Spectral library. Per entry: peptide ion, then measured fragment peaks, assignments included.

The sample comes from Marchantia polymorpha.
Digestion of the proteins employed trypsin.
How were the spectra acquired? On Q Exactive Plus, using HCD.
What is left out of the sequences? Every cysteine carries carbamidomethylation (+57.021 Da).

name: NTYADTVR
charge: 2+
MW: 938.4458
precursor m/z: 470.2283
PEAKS
- m=102.0552 i=10.9
- m=112.0869 i=6.9 <imm R-NH3>
- m=115.0866 i=8.7
- m=126.0550 i=7.7
- m=128.0818 i=6.9
- m=129.0656 i=16.8
- m=129.1023 i=14.4
- m=136.0754 i=80.6 <imm Y>
- m=143.0812 i=30.9
- m=147.0758 i=6.2
- m=147.1124 i=13.5
- m=158.0923 i=7.0 <y1-NH3>
- m=169.0607 i=11.7
- m=170.0919 i=6.6
- m=171.0759 i=27.0
- m=175.1186 i=71.7 <y1>
- m=180.0648 i=20.9
- m=183.1487 i=16.3
- m=187.0711 i=5.8 <int. AD>
- m=188.1024 i=51.0 <a2>
- m=198.0869 i=12.9 <b2-H2O>
- m=211.1441 i=8.4
- m=216.0974 i=31.4 <b2>
- m=228.1705 i=6.1
- m=235.1435 i=23.7
- m=237.1229 i=17.9 <y4-NH3^2>
- m=244.0919 i=15.1
- m=247.1078 i=12.2
- m=256.1291 i=5.9
- m=274.1866 i=31.1 <y2>
- m=279.1326 i=19.4
- m=283.1022 i=14.3
- m=288.2017 i=9.7
- m=301.0807 i=6.1
- m=310.5815 i=5.6
- m=313.1521 i=20.1
- m=334.1379 i=11.4
- m=338.6856 i=35.3
- m=341.1480 i=7.6
- m=355.0328 i=5.9
- m=357.1774 i=9.1
- m=361.1492 i=7.8 <b3-H2O>
- m=369.1779 i=8.9
- m=375.2350 i=38.7 <y3>
- m=403.2281 i=13.8
- m=422.1078 i=9.4
- m=431.1150 i=14.1
- m=438.7129 i=15.8
- m=439.6245 i=9.9
- m=451.1823 i=5.7 <int. TYAD>
- m=460.1872 i=8.8
- m=461.7178 i=7.2 <prec-NH3^2>
- m=490.2606 i=37.9 <y4>
- m=518.2548 i=13.8
- m=561.2979 i=100.0 <y5>
- m=579.3121 i=23.0
- m=633.2833 i=35.7
- m=676.3690 i=5.6
- m=677.2720 i=12.8
- m=724.3592 i=94.2 <y6>
- m=822.3276 i=5.6
- m=825.3993 i=7.4
- m=835.3905 i=19.9
- m=840.3304 i=18.0
END
Est. probability: 99%

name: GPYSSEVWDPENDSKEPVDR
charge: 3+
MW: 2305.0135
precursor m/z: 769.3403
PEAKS
- m=101.0709 i=14.1
- m=102.0551 i=12.3 <imm E>
- m=110.0713 i=17.5
- m=120.0805 i=14.0
- m=127.0864 i=36.2 <a2>
- m=129.1020 i=41.3
- m=130.0966 i=11.2
- m=134.0806 i=18.4
- m=136.0746 i=42.7 <imm Y>
- m=143.1168 i=11.1
- m=147.1123 i=23.0
- m=155.0810 i=70.9 <b2>
- m=156.0760 i=19.9
- m=175.1181 i=41.4 <y1>
- m=185.1641 i=61.4
- m=199.1068 i=15.6
- m=201.1225 i=15.2
- m=204.1333 i=23.3
- m=213.1590 i=31.5
- m=217.0811 i=11.8 <int. SE>
- m=233.1263 i=11.6
- m=247.0734 i=31.9
- m=290.1478 i=13.6 <y2>
- m=318.1443 i=22.5 <b3>
- m=319.1052 i=15.6
- m=346.1411 i=35.8
- m=405.1769 i=10.7 <b4>
- m=486.2645 i=23.3 <y4>
- m=504.2497 i=10.9
- m=591.2826 i=19.6
- m=596.3183 i=12.1
- m=600.3074 i=29.1
- m=615.3090 i=19.6 <y5>
- m=643.3027 i=100.0 <y11^2>
- m=663.2900 i=11.7
- m=692.3292 i=26.4
- m=700.8133 i=18.7 <y12^2>
- m=729.3958 i=25.5
- m=736.8469 i=12.5
- m=751.3577 i=10.8
- m=760.3650 i=25.4
- m=760.8565 i=12.2
- m=793.8585 i=47.7 <y13^2>
- m=820.3859 i=14.6
- m=830.4351 i=15.1 <y7>
- m=843.3908 i=11.4 <y14^2>
- m=843.8860 i=18.7 <y14^2 13C>
- m=892.4102 i=15.1
- m=951.4193 i=21.7 <y16^2>
- m=964.4508 i=12.4
- m=965.4550 i=27.8
- m=994.9327 i=33.2 <y17^2>
- m=1006.4600 i=26.4
- m=1039.4861 i=12.0
- m=1076.4778 i=12.5 <y18^2>
- m=1078.5276 i=12.1
- m=1210.5182 i=13.8
- m=1285.5983 i=42.8 <y11>
- m=1286.5814 i=21.8
- m=1324.5651 i=22.4
- m=1400.6141 i=16.6 <y12>
- m=1893.3473 i=13.9
- m=1897.6785 i=11.6
- m=1899.4773 i=12.0
END
Est. probability: 90%

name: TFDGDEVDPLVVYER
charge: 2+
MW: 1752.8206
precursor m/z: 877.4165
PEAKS
- m=101.0710 i=3.0
- m=110.0586 i=3.2
- m=120.0807 i=8.8 <imm F>
- m=129.1019 i=2.0
- m=147.1123 i=1.7
- m=173.0551 i=2.9 <int. DG>
- m=175.1185 i=11.0 <y1>
- m=177.1017 i=1.9
- m=199.1805 i=2.5
- m=201.1228 i=1.8 <int. EV-CO>
- m=221.1279 i=73.3 <a2>
- m=229.1175 i=1.7 <int. EV>
- m=245.0759 i=4.1 <int. DE>
- m=249.1225 i=20.7 <b2>
- m=263.1017 i=4.7 <int. FD>
- m=288.0816 i=7.4 <int. DGD>
- m=302.0974 i=3.9 <int. GDE>
- m=304.1612 i=5.1 <y2>
- m=320.1235 i=1.8 <int. FDG>
- m=342.2020 i=2.7
- m=346.1381 i=2.8 <b3-H2O>
- m=364.1489 i=11.5 <b3>
- m=389.1301 i=2.4
- m=399.1122 i=2.4
- m=401.1663 i=1.9 <int. GDEV>
- m=403.1535 i=2.1
- m=417.1246 i=9.6 <int. DGDE>
- m=421.1720 i=2.4 <b4>
- m=425.2395 i=2.6 <int. VDPL>
- m=435.1488 i=3.9 <int. FDGD>
- m=467.2240 i=22.8 <y3>
- m=490.1926 i=1.9
- m=498.1824 i=2.0
- m=500.1657 i=3.3
- m=516.1942 i=3.9
- m=518.1860 i=8.8 <b5-H2O>
- m=536.1974 i=9.7 <b5>
- m=566.2918 i=34.3 <y4>
- m=617.2454 i=1.9
- m=629.2205 i=2.7
- m=631.2148 i=3.0
- m=647.2296 i=9.3 <b6-H2O>
- m=665.2400 i=7.1 <b6>
- m=665.3603 i=9.1 <y5>
- m=736.3168 i=2.4 <a7>
- m=746.2950 i=4.8 <b7-H2O>
- m=764.3098 i=3.2 <b7>
- m=778.4430 i=2.3 <y6>
- m=861.3268 i=2.6 <b8-H2O>
- m=875.4963 i=100.0 <y7>
- m=879.3362 i=5.6 <b8>
- m=990.5231 i=60.3 <y8>
- m=1021.5295 i=7.8
- m=1089.5962 i=30.2 <y9>
- m=1188.5349 i=2.6 <b11>
- m=1200.6290 i=2.5 <y10-H2O>
- m=1218.6338 i=17.5 <y10>
- m=1259.6473 i=2.3
- m=1282.6367 i=5.9
- m=1333.6588 i=7.7 <y11>
- m=1390.6812 i=18.9 <y12>
- m=1487.6836 i=1.8
- m=1505.7090 i=29.8 <y13>
- m=1526.6969 i=1.8
END
Est. probability: 99%

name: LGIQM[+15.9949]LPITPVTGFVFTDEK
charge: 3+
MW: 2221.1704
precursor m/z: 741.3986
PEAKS
- m=115.9451 i=5.6
- m=120.0807 i=33.4 <imm F>
- m=129.1017 i=7.2 <y1-H2O>
- m=130.0858 i=6.3 <y1-NH3>
- m=136.0753 i=12.3
- m=143.1174 i=8.3 <a2>
- m=147.1127 i=13.0 <y1>
- m=169.1331 i=70.6 <int. PV-CO>
- m=171.1121 i=10.5 <b2>
- m=173.0915 i=17.9
- m=183.1486 i=17.1 <int. LP-CO>
- m=197.1278 i=40.2 <int. PV>
- m=199.1072 i=5.1 <int. TP>
- m=211.1432 i=6.8 <int. LP>
- m=242.1490 i=6.3 <int. IQ>
- m=258.1443 i=14.0 <y2-H2O>
- m=276.0994 i=6.4 <int. QM[+15.9949]>
- m=276.1549 i=19.6 <y2>
- m=280.1644 i=7.8 <int. TPV-H2O>
- m=284.1959 i=5.3 <b3>
- m=294.1802 i=16.1 <int. PIT-H2O>
- m=298.1752 i=30.6 <int. TPV>
- m=299.0618 i=9.4
- m=299.1721 i=5.8 <int. GIQ>
- m=306.1437 i=10.8 <int. TGF>
- m=312.1917 i=16.9 <int. PIT>
- m=322.6924 i=7.5
- m=385.2145 i=16.9
- m=389.1825 i=10.7 <int. IQM[+15.9949]>
- m=391.1815 i=12.6 <y3>
- m=399.2220 i=5.2 <int. TPVT>
- m=405.2104 i=5.5 <int. VTGF>
- m=425.2740 i=5.7 <int. LPIT>
- m=474.2717 i=7.7
- m=483.2773 i=16.2
- m=492.2221 i=20.3
- m=492.2831 i=11.6
- m=495.2926 i=9.4 <b5-CH4SO>
- m=502.2668 i=10.0 <int. IQM[+15.9949]L>
- m=542.2637 i=12.6 <b5-NH3>
- m=559.2890 i=30.6 <b5>
- m=601.3325 i=6.6 <int. PVTGFV>
- m=608.3737 i=21.9 <b6-CH4SO>
- m=611.3083 i=15.2 <y11-H2O^2>
- m=620.3136 i=29.1 <y11^2>
- m=627.3494 i=6.6
- m=639.2972 i=51.4 <y5>
- m=644.3775 i=13.7 <a6>
- m=672.3710 i=69.4 <b6>
- m=738.3660 i=30.9 <y6>
- m=769.4167 i=6.8
- m=870.4670 i=6.5
- m=882.5091 i=20.9 <b8>
- m=885.4353 i=20.3 <y7>
- m=919.5519 i=6.0 <b9-CH4SO>
- m=942.4539 i=55.4 <y8>
- m=964.4686 i=6.5
- m=965.5472 i=23.9 <b9-H2O>
- m=983.5551 i=26.5 <b9>
- m=1025.4805 i=5.3
- m=1043.5015 i=100.0 <y9>
- m=1142.5707 i=15.2 <y10>
- m=1239.6228 i=57.8 <y11>
- m=1340.6539 i=6.7
END
Est. probability: 99%

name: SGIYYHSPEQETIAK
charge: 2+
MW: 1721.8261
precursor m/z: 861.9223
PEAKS
- m=110.0710 i=42.1 <imm H>
- m=112.0715 i=12.5
- m=118.3369 i=13.6
- m=129.1016 i=42.4 <y1-H2O>
- m=130.0858 i=26.8 <y1-NH3>
- m=136.0750 i=40.0 <imm Y>
- m=141.3111 i=14.7
- m=147.1125 i=54.5 <y1>
- m=157.1838 i=9.9
- m=175.1175 i=18.6
- m=195.0877 i=18.1
- m=200.1391 i=14.0 <y2-H2O>
- m=218.1490 i=70.3 <y2>
- m=220.6651 i=11.2
- m=225.0969 i=22.5 <int. HS>
- m=230.1495 i=12.3 <a3>
- m=258.1444 i=58.6 <b3>
- m=267.2706 i=17.5
- m=299.1392 i=15.0
- m=331.2303 i=27.4 <y3>
- m=349.2803 i=14.2
- m=358.1468 i=12.9
- m=376.1875 i=27.0
- m=393.2108 i=12.4 <a4>
- m=421.2049 i=28.0 <b4>
- m=432.2804 i=23.3 <y4>
- m=475.3418 i=14.3
- m=547.3045 i=20.9
- m=556.2734 i=18.0
- m=570.2836 i=26.4 <y10^2>
- m=579.6474 i=12.6
- m=628.8349 i=13.3
- m=642.8188 i=13.7 <y11-H2O^2>
- m=646.2839 i=14.3 <b11^2>
- m=678.7795 i=15.1
- m=687.7971 i=17.1 <b12-H2O^2>
- m=693.3296 i=32.1 <a6>
- m=696.8033 i=22.3 <b12^2>
- m=703.3220 i=13.0 <b6-H2O>
- m=721.3255 i=38.0 <b6>
- m=730.3352 i=14.2
- m=732.2260 i=12.8
- m=733.3517 i=25.6 <y12^2>
- m=733.8393 i=13.5
- m=789.8778 i=13.1 <y13^2>
- m=790.3726 i=19.7 <y13^2 13C>
- m=808.3550 i=44.7 <b7>
- m=844.4173 i=79.8
- m=852.9086 i=42.9 <prec-H2O^2>
- m=915.4680 i=89.1 <y8>
- m=1002.5037 i=100.0 <y9>
- m=1068.6696 i=13.6
- m=1139.5649 i=73.3 <y10>
- m=1284.5911 i=14.5 <y11-H2O>
- m=1291.5422 i=21.4 <b11>
- m=1302.5947 i=36.0
- m=1374.5864 i=23.9 <b12-H2O>
- m=1576.7131 i=14.9 <b14>
END
Est. probability: 99%